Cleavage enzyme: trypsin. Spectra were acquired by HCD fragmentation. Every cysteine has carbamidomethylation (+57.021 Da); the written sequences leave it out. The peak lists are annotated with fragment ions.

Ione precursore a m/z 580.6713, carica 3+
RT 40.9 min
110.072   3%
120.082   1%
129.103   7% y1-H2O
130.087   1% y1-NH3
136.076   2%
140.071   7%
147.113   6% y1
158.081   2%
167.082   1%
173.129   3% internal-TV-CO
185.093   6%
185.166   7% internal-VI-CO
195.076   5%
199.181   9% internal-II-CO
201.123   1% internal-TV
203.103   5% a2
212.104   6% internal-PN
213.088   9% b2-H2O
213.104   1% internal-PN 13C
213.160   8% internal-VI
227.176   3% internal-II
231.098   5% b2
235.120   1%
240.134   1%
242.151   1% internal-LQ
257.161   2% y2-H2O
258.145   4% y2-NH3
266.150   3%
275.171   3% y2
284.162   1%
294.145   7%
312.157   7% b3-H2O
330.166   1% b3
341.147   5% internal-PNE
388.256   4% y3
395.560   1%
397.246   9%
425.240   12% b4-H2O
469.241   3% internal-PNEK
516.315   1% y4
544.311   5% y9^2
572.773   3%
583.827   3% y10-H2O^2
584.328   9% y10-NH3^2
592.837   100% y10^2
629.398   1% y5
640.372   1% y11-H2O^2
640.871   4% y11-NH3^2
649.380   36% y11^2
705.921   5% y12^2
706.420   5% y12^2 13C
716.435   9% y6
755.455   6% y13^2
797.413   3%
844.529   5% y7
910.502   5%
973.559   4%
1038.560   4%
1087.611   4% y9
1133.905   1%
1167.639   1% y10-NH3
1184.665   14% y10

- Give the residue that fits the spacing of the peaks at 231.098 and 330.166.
  The gap amounts to 99.068; the matching residue is valine (V) at residue mass 99.068.

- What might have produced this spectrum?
  ETVIIPNEKSLQLQK 99%